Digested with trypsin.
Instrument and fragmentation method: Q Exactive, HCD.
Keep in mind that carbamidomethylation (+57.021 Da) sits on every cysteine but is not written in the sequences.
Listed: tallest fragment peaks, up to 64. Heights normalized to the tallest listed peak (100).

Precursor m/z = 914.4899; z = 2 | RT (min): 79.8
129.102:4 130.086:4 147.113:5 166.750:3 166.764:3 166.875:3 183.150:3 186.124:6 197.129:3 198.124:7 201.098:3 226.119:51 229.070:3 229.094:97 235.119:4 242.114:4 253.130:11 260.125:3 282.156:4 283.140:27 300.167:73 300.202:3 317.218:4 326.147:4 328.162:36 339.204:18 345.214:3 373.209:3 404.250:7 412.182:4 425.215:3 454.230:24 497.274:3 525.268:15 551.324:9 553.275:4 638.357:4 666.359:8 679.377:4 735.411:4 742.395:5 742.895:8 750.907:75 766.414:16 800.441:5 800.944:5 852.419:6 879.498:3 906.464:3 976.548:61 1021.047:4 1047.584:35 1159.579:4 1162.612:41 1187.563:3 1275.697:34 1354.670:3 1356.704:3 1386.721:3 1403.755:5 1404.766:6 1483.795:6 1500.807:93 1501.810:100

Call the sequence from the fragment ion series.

The neutral mass of the precursor (m/z 914.4899, 2+) is 1826.965 Da.

In the y series, reading runs from the C-terminus and begins at water plus a proton (19.018):
y1 147.113: +128.095 = K
y3 317.218: +170.105 = maybe A + V, or G + L/I; order not shown
y4 404.250: +87.032 = S
y5 551.324: +147.074 = F
y6 679.377: +128.053 = Q
y7 766.414: +87.037 = S
y8 879.498: +113.084 = L/I
y9 976.548: +97.050 = P
y10 1047.584: +71.036 = A
y11 1162.612: +115.028 = D
y12 1275.697: +113.085 = L/I
y13 1403.755: +128.058 = Q
y14 1500.807: +97.052 = P
What is left from the last y ion to MH+: 327.17 = residues left unassigned

b ladder from the N-terminus, baseline proton = 1.007:
b ion 229.094: +228.087 = maybe M + P, or N + N; order not shown
b ion 328.162: +99.068 = V
b ion 425.215: +97.053 = P
b ion 553.275: +128.060 = Q
b ion 666.359: +113.084 = L/I
b ion 852.419: +186.060 = maybe W, or A + D, or E + G; order not shown

Reading, N- to C-terminus: <228.087>VPQLDAPLSQFS<170.105>K (unresolved stretches are given as masses). Any L could be I.

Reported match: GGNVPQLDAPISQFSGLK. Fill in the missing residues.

228.087 = GGN (calculated 228.086)
170.105 = GL (calculated 170.106)
Total: 1826.953 Da calculated, 1826.965 Da from the precursor.

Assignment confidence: 99%
Matched peaks: y1 147.113, y3 317.218, y4 404.250, y5 551.324, y6 679.377, y7 766.414, y8 879.498, y9 976.548, y10 1047.584, y11 1162.612, y12 1275.697, y12^2 638.357, y13 1403.755, y14 1500.807, y14^2 750.907, y15^2 800.441, b3 229.094, b4 328.162, b5 425.215, b6 553.275, b7 666.359, b9 852.419, y1-18 129.102, y1-17 130.086, y13-17 1386.721, y14-17^2 742.395, a3 201.098, a4 300.167, int(VP) 197.129, int(PQ-28) 198.124, int(PQ) 226.119, int(PQL) 339.204, int(PQLD) 454.230, int(PQLDA) 525.268, y14-17^2 M+1 742.895, y15^2 M+1 800.944, y13 M+1 1404.766, y14 M+1 1501.810